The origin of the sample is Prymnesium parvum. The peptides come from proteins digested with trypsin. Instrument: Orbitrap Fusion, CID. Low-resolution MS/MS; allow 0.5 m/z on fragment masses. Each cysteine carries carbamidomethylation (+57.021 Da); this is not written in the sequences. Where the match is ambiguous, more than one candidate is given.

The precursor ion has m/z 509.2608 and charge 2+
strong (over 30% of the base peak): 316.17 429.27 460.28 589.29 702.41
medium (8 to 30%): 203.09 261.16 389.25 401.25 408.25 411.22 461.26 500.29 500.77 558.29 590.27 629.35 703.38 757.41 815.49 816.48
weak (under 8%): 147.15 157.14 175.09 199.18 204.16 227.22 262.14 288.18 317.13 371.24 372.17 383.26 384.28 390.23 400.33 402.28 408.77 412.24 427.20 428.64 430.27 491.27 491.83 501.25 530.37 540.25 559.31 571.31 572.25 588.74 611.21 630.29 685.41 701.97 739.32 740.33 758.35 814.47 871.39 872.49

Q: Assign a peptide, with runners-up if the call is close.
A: SDLLEAQGGK
Est. probability: 99%
Alternatives: none

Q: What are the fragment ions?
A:
147.15	y1
204.16	y2
261.16	y3
389.25	y4
460.28	y5
589.29	y6
702.41	y7
815.49	y8
408.25	y8^2
203.09	b2
316.17	b3
429.27	b4
558.29	b5
629.35	b6
757.41	b7
814.47	b8
871.39	b9
572.25	y6-NH3
411.22	b4-H2O
540.25	b5-H2O
175.09	a2
288.18	a3
401.25	a4
500.29	prec-H2O^2
390.23	y4 iso1
430.27	b4 iso1
461.26	y5 iso1
559.31	b5 iso1
590.27	y6 iso1
630.29	b6 iso1
703.38	y7 iso1
758.35	b7 iso1
816.48	y8 iso1
872.49	b9 iso1